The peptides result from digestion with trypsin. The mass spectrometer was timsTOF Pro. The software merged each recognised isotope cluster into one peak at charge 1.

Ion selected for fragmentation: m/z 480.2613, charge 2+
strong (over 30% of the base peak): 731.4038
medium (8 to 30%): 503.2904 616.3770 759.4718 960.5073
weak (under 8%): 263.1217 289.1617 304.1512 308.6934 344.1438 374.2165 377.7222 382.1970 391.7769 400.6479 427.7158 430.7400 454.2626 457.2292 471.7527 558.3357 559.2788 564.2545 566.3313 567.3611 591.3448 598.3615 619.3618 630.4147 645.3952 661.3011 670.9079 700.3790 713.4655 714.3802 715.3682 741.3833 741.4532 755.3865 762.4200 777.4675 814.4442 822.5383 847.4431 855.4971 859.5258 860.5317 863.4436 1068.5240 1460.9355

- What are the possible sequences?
  DIDLK[+86.0368]NR
Assignment confidence: good

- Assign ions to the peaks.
  y2 at 289.1617; y3 at 503.2904; y4 at 616.3770; y4^2+ at 308.6934; y5 at 731.4038; b3 at 344.1438; b4 at 457.2292; y5-NH3 at 714.3802; p-NH3^2+ at 471.7527

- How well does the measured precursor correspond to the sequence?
  Calc. m/z 480.2615, error -0.3 ppm.